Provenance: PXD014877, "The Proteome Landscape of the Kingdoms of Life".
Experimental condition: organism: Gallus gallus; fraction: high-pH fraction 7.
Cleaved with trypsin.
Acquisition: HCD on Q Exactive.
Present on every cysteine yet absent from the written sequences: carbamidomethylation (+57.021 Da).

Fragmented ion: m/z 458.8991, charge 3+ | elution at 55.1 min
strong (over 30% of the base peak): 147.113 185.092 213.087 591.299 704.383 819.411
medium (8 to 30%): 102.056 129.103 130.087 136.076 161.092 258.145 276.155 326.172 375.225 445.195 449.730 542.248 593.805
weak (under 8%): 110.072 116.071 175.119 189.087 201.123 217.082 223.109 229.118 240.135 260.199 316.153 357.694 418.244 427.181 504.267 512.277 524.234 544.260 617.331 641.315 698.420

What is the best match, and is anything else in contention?
TSYGMHHTSLLK
Conf.: 99%

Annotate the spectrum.
y1 147.113, y1-H2O 129.103, y1-NH3 130.087, a2 161.092, immonium Y 136.076, y10++ 593.805, b2 189.087, immonium H 110.072, y9++ 512.277, y7++ 418.244, y2 260.199, y6 698.420

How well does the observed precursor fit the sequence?
Using the theoretical m/z of 458.8993, one obtains an error of -0.5 ppm.